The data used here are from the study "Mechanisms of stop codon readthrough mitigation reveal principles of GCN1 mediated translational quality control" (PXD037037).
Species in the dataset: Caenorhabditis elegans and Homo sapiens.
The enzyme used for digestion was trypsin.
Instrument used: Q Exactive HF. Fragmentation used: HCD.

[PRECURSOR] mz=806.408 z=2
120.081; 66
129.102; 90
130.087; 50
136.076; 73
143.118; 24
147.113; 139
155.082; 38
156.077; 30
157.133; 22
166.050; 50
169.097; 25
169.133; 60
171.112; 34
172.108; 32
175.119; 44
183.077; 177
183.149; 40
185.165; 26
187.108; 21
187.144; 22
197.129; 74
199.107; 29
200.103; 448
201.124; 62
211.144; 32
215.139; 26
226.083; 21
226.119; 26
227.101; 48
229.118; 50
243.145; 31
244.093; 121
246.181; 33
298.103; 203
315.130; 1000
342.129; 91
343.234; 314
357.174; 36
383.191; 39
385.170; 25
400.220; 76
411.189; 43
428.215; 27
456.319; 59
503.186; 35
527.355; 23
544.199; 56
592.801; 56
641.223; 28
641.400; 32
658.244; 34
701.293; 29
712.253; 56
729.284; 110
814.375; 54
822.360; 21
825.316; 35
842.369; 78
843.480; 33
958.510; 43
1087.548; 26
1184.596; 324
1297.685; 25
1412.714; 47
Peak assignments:
147.113 y1
246.181 y2
343.234 y3
456.319 y4
527.355 y5
641.400 y6
843.480 y7
1087.548 y9
1184.596 y10
592.801 y10^2
1297.685 y11
1412.714 y12
200.103 b2
315.130 b3
428.215 b4
129.102 y1-H2O
130.087 y1-NH3
183.077 b2-NH3
298.103 b3-NH3
411.189 b4-NH3
172.108 a2
400.220 a4
169.133 int(PV-CO)
183.149 int(LP-CO)
197.129 int(PV)
199.107 int(PE-CO)
201.124 int(DL-CO)
211.144 int(LP)
227.101 int(PE)
229.118 int(DL)
244.093 int(QD)
342.129 int(PED)
357.174 int(QDL)
503.186 int(DW[Oxidation]NA)
658.244 int(PEDW[Oxidation]N)
729.284 int(PEDW[Oxidation]NA)
Proposed sequence: AQDLPEDW[Oxidation]NALPVK
Confidence: 90%
Modified residues: oxidation on W8 | Elemental formula: C72H110N18O24 | Theoretical neutral mass: 1610.7940 Da